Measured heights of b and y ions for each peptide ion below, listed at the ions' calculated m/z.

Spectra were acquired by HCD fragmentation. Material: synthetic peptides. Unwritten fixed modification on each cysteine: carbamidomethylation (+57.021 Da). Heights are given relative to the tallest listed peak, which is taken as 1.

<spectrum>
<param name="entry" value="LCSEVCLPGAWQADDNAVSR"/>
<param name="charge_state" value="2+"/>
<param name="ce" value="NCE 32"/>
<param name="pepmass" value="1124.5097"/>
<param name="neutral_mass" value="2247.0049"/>
<mzs>262.151 274.122 361.154 490.197 546.299 661.326 693.823 847.390 862.380 975.449 1161.528 1289.587 1386.640 1499.724 1659.754</mzs>
<intensities>0.038 0.068 0.040 0.064 0.110 0.126 0.033 0.038 0.043 0.064 0.145 0.042 1.000 0.158 0.142</intensities>
<label>"y2" "b2" "b3" "b4" "y5" "y6" "y13^2" "y8" "b7" "y9" "y10" "y12" "y13" "y14" "y15"</label>
</spectrum>

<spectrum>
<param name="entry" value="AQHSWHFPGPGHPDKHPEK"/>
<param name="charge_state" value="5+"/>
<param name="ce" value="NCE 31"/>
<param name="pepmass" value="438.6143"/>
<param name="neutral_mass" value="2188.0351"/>
<mzs>147.113 187.108 200.103 255.637 276.155 284.152 319.685 329.838 337.162 373.208 374.170 381.196 400.204 424.194 425.725 432.555 447.207 447.704 494.254 510.267 522.765 524.741 527.264 571.291 599.802 601.778 610.273 638.362 648.328 747.332 753.389 850.442</mzs>
<intensities>0.521 0.310 0.251 0.049 0.219 0.122 0.110 0.045 0.097 1.000 0.407 0.096 0.036 0.113 0.521 0.469 0.110 0.209 0.097 0.260 0.033 0.119 0.042 0.328 0.489 0.087 0.034 0.186 0.454 0.239 0.191 0.445</intensities>
<label>"y1" "y3^2" "b2" "y4^2" "y2" "y7^3" "y5^2" "y8^3" "b3" "y3" "b6^2" "y10^3" "y11^3" "b4" "y7^2" "y12^3" "b12^3" "b7^2" "y8^2" "y4" "y9^2" "b9^2" "y14^3" "y10^2" "y11^2" "b11^2" "b5" "y5" "y12^2" "b6" "y6" "y7"</label>
</spectrum>

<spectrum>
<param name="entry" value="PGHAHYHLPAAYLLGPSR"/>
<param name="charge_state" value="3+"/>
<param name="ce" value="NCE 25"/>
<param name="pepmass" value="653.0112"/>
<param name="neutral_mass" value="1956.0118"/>
<mzs>175.119 359.204 363.178 400.683 416.225 457.225 505.751 522.795 529.309 541.270 576.789 579.338 642.393 658.320 714.862 771.404 797.928 799.915 800.359 805.457 833.447 876.494 913.443 947.531 1044.584</mzs>
<intensities>0.042 0.112 0.076 0.494 0.703 1.000 0.079 0.948 0.506 0.234 0.333 0.118 0.250 0.499 0.447 0.273 0.084 0.097 0.237 0.220 0.088 0.193 0.618 0.097 0.720</intensities>
<label>"y1" "y3" "b4" "b7^2" "y4" "b8^2" "b9^2" "y10^2" "y5" "b10^2" "b11^2" "y11^2" "y6" "b12^2" "b13^2" "b14^2" "y14^2" "b15^2" "b7" "y7" "y15^2" "y8" "b8" "y9" "y10"</label>
</spectrum>

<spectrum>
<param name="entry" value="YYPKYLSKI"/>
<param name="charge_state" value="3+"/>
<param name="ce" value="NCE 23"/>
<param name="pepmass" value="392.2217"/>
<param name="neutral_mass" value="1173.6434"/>
<mzs>132.102 260.197 327.134 347.229 376.239 424.766 460.313 506.297 522.282 623.376 751.471</mzs>
<intensities>0.178 0.049 0.077 0.066 0.044 1.000 0.036 0.198 0.047 0.166 0.048</intensities>
<label>"y1" "y2" "b2" "y3" "y6^2" "y7^2" "y4" "y8^2" "b8^2" "y5" "y6"</label>
</spectrum>

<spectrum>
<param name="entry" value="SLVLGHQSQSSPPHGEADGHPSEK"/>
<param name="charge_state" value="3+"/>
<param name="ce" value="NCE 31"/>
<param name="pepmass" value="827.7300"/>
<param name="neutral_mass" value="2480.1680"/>
<mzs>147.113 201.123 276.155 300.192 363.187 460.240 582.257 607.356 630.784 654.321 679.310 735.415 769.348 840.385 873.888 914.435 937.917 942.945 1006.446 1011.475 1026.449 1034.957 1091.499 1124.569 1163.508 1260.560 1357.613</mzs>
<intensities>0.256 1.000 0.180 0.457 0.231 0.768 0.079 0.095 0.108 0.270 0.515 0.089 0.093 0.083 0.186 0.084 0.070 0.143 0.090 0.092 0.374 0.290 0.196 0.165 0.093 0.188 0.096</intensities>
<label>"y1" "b2" "y2" "b3" "y3" "y4" "y11^2" "b6" "y12^2" "y6" "y13^2" "b7" "y7" "y8" "y17^2" "b18^2" "y18^2" "b19^2" "y19^2" "b20^2" "y10" "y20^2" "y21^2" "b11" "y11" "y12" "y13"</label>
</spectrum>

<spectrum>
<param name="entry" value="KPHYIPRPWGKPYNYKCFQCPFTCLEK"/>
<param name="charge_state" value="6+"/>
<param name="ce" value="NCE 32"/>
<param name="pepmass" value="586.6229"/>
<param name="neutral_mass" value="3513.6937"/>
<mzs>147.113 226.155 275.139 276.155 298.177 320.184 325.663 363.214 389.239 446.761 447.723 526.277 527.738 540.965 549.270 633.334 650.318 676.032 729.375 778.398 797.386 874.428 894.439 1054.470</mzs>
<intensities>0.243 0.524 0.032 0.140 0.028 0.036 0.051 0.077 0.246 0.038 0.267 0.090 0.030 0.032 0.502 0.166 1.000 0.035 0.085 0.083 0.207 0.036 0.565 0.052</intensities>
<label>"y1" "b2" "y4^2" "y2" "b7^3" "b5^2" "y5^2" "b3" "y3" "b7^2" "y7^2" "b4" "y8^2" "b13^3" "y4" "b15^3" "y5" "b16^3" "b17^3" "b18^3" "y6" "b20^3" "y7" "y8"</label>
</spectrum>

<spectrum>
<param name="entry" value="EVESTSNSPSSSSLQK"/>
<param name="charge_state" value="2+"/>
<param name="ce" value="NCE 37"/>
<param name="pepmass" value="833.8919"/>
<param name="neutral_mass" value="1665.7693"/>
<mzs>147.113 229.118 275.171 358.161 388.255 417.222 445.193 475.287 546.241 562.320 649.352 736.384 833.436 920.468 1034.511 1121.543 1222.591 1309.623 1438.666</mzs>
<intensities>0.134 0.497 0.218 0.144 0.180 0.046 0.050 0.276 0.011 0.225 0.229 0.154 1.000 0.385 0.178 0.237 0.111 0.114 0.043</intensities>
<label>"y1" "b2" "y2" "b3" "y3" "y8^2" "b4" "y4" "b5" "y5" "y6" "y7" "y8" "y9" "y10" "y11" "y12" "y13" "y14"</label>
</spectrum>

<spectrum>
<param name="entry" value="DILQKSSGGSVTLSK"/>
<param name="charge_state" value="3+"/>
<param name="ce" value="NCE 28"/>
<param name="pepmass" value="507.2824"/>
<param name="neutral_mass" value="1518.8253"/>
<mzs>147.113 229.118 234.145 342.202 347.229 448.277 470.261 525.793 547.345 589.822 634.377 646.364 685.388 691.398 748.420 835.452 886.463 922.484 1050.579</mzs>
<intensities>0.055 0.271 0.062 0.028 0.033 0.093 0.012 0.208 0.046 0.150 0.031 1.000 0.011 0.030 0.073 0.069 0.010 0.177 0.082</intensities>
<label>"y1" "b2" "y2" "b3" "y3" "y4" "b4" "y11^2" "y5" "y12^2" "y6" "y13^2" "b6" "y7" "y8" "y9" "b9" "y10" "y11"</label>
</spectrum>

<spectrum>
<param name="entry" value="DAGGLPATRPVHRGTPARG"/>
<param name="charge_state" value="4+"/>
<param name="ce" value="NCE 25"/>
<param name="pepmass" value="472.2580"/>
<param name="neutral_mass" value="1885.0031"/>
<mzs>187.071 244.093 301.114 414.198 459.260 491.611 529.306 548.313 567.320 590.999</mzs>
<intensities>0.085 0.011 0.015 0.012 0.003 0.259 0.030 0.109 1.000 0.014</intensities>
<label>"b2" "b3" "b4" "b5" "y13^3" "y14^3" "y15^3" "y16^3" "y17^3" "y18^3"</label>
</spectrum>

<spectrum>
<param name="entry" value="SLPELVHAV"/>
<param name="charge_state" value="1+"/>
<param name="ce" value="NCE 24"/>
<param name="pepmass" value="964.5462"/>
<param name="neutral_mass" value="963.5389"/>
<mzs>326.182 425.251 538.335 540.303 639.371 764.430 776.430 847.467</mzs>
<intensities>0.905 0.207 0.091 0.133 0.190 0.608 0.658 1.000</intensities>
<label>"y3" "y4" "y5" "b5" "b6" "y7" "b7" "b8"</label>
</spectrum>

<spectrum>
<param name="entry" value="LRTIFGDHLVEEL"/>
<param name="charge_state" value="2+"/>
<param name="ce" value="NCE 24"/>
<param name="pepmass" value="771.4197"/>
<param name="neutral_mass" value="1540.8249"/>
<mzs>132.102 261.145 270.192 371.240 390.187 470.754 484.324 489.255 527.296 576.830 602.340 631.393 641.351 688.414 705.872 714.878 739.398 803.441 854.425 911.447 940.500 1053.584 1058.515 1152.652 1171.599 1272.647 1281.695</mzs>
<intensities>0.034 0.041 0.015 0.005 0.068 0.198 0.032 0.052 0.444 0.504 0.023 0.049 0.708 0.009 1.000 0.059 0.059 0.079 0.005 0.024 0.089 0.122 0.018 0.116 0.005 0.014 0.018</intensities>
<label>"y1" "y2" "b2" "b3" "y3" "b8^2" "b4" "y4" "b9^2" "b10^2" "y5" "b5" "b11^2" "b6" "b12^2" "y12^2" "y6" "b7" "y7" "y8" "b8" "b9" "y9" "b10" "y10" "y11" "b11"</label>
</spectrum>

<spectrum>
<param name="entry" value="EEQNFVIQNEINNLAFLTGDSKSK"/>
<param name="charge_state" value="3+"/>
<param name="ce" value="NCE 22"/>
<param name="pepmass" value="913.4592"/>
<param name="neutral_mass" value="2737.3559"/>
<mzs>234.145 259.092 387.151 418.230 449.272 491.764 501.194 527.282 583.824 621.320 640.846 648.262 697.867 722.368 747.331 754.409 818.931 835.452 860.415 875.952 939.981 982.520 996.523 1046.058 1053.557 1119.592 1176.613 1231.559 1240.643 1344.643</mzs>
<intensities>0.015 0.057 0.070 0.017 0.034 0.053 0.056 0.052 0.017 0.046 0.025 0.177 0.081 0.084 0.128 0.045 0.059 0.061 0.057 0.268 0.544 0.063 1.000 0.799 0.058 0.197 0.202 0.014 0.047 0.011</intensities>
<label>"y2" "b2" "b3" "y8^2" "y4" "y9^2" "b4" "y10^2" "y11^2" "y6" "y12^2" "b5" "y13^2" "y7" "b6" "y14^2" "y15^2" "y8" "b7" "y16^2" "y17^2" "y9" "y18^2" "y19^2" "y10" "y20^2" "y21^2" "b10" "y22^2" "b11"</label>
</spectrum>

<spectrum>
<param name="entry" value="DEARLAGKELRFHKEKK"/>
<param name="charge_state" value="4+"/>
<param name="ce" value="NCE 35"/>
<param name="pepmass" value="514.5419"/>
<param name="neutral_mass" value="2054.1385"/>
<mzs>147.113 236.611 245.077 266.676 275.208 293.153 316.114 328.672 335.206 357.182 362.557 404.250 405.572 413.898 421.230 448.270 467.277 472.215 486.791 490.956 508.607 532.345 542.293 543.333 551.306 580.685 585.299 594.320 604.364 607.854 620.344 637.018 647.378 656.336 669.404 671.901 693.878 700.412 713.358 735.931 762.408 792.473 826.455 841.453 890.976 970.495</mzs>
<intensities>0.405 0.071 0.267 0.023 0.253 0.028 0.014 0.014 0.008 0.012 0.027 0.072 0.023 0.018 0.016 0.049 0.111 0.173 0.034 0.035 0.074 0.055 0.009 0.262 0.181 0.044 0.133 0.257 1.000 0.437 0.030 0.380 0.157 0.105 0.020 0.073 0.015 0.236 0.130 0.063 0.059 0.025 0.079 0.027 0.072 0.022</intensities>
<label>"y1" "b4^2" "b2" "y4^2" "y2" "b5^2" "b3" "b6^2" "y5^2" "b7^2" "y8^3" "y3" "y9^3" "b11^3" "b8^2" "y10^3" "y11^3" "b4" "y7^2" "y12^3" "b13^3" "y4" "b10^2" "y8^2" "b14^3" "y14^3" "b5" "b15^3" "y15^3" "y9^2" "b11^2" "b16^3" "y16^3" "b6" "y5" "y10^2" "b12^2" "y11^2" "b7" "y12^2" "b13^2" "y13^2" "b14^2" "b8" "b15^2" "b9"</label>
</spectrum>